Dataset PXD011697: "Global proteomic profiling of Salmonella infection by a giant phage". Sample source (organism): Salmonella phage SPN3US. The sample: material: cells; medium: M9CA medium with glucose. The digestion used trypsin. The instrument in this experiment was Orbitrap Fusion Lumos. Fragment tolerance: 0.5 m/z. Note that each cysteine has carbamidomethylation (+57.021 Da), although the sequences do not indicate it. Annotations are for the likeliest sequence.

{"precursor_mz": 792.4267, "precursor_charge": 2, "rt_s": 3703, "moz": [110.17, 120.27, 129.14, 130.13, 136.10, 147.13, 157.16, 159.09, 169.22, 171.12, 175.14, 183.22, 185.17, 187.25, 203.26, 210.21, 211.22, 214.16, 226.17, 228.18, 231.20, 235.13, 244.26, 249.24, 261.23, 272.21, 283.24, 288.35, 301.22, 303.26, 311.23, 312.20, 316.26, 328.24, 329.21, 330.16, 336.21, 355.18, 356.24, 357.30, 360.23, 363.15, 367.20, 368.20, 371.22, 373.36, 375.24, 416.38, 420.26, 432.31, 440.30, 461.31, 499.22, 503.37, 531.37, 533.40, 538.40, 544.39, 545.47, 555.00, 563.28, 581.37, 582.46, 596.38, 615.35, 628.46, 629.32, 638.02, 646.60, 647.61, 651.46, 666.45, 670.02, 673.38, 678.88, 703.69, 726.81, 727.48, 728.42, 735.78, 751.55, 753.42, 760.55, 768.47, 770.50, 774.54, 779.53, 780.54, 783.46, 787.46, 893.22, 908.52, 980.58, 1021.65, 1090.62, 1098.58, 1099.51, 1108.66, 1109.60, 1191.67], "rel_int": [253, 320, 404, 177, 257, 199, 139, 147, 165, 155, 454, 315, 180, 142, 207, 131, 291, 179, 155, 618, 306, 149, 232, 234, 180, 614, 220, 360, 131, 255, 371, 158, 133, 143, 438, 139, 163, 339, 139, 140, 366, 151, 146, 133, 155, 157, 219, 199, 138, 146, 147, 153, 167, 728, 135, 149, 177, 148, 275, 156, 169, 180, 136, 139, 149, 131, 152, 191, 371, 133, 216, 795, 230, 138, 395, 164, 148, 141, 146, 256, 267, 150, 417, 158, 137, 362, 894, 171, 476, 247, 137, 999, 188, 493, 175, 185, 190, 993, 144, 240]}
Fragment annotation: 147.13 [y1 +K], 303.26 [y2 +R], 416.38 [y3 +L], 503.37 [y4 +S], 666.45 [y5 +Y], 779.53 [y6 +L], 908.52 [y7 +E], 1021.65 [y8 +L], 1108.66 [y9 +S], 555.00 [y9++], 628.46 [y10++ +M[+15.9949]], 678.88 [y11++ +T], 228.18 [b2 +LN], 329.21 [b3 +T], 563.28 [b5 +M[+15.9949]S], 129.14 [y1-H2O], 1090.62 [y9-H2O], 210.21 [b2-H2O], 211.22 [b2-NH3], 311.23 [b3-H2O], 787.46 [b7-H2O], 301.22 [a3], 783.46 [parent-H2O++], 136.10 [immonium Y], 780.54 [y6 iso1], 1109.60 [y9 iso1]
Assignment: LNTM[+15.9949]SLELYSLRK
Certainty: very strong
Lower-ranked matches: none in contention
PTMs: oxidation on M4 | Molecular formula: C69H118N18O22S | Theoretical neutral mass: 1582.8389 Da | Bonds covered: 11 of 12 | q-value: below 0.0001 | Species: Salmonella phage | Neutral mass: 1582.839 Da | Residues whose order the peaks leave open: L1-N2